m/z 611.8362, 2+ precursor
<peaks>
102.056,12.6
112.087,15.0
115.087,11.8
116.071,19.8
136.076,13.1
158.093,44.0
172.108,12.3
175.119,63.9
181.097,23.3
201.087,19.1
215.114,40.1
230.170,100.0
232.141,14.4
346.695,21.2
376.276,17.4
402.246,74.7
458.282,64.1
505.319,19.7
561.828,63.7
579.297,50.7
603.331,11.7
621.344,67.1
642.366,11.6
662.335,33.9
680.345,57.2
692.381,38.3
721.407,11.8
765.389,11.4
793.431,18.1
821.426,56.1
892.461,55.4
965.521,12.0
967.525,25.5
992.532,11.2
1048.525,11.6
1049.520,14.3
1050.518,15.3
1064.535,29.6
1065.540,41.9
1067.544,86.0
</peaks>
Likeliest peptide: [TMT6plex]-K[Succinyl]YAEAVGR, probability 0.90
Mods: a TMT 6/10/11-plex tag on the N-terminus and succinylation on K1; Precursor error: +1.8 ppm; Share of listed intensity explained: 54%; Bond coverage: 7 of 7; From protein: Phosphoglycerate kinase 1 (Pgk1, P09411); Location: 323-330; Taxon: Mus musculus
Interpreted peaks: imm(E) at 102.056, imm(R-17) at 112.087, imm(Y) at 136.076, y1-17 at 158.093, y1 at 175.119, internal AE at 201.087, y2-17 at 215.114, whole tag at 230.170, y2 at 232.141, y4 at 402.246, b1 at 458.282, b2 at 621.344, b3 at 692.381, y7 at 765.389, a4 at 793.431, b4 at 821.426, b5 at 892.461

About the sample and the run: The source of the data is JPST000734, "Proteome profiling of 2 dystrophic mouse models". The analysed material came from Mus musculus. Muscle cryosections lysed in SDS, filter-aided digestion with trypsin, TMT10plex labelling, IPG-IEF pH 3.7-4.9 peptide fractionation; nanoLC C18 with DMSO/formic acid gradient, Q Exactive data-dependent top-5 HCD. The digestion used trypsin. The instrument was Q Exactive, and the fragmentation method was HCD.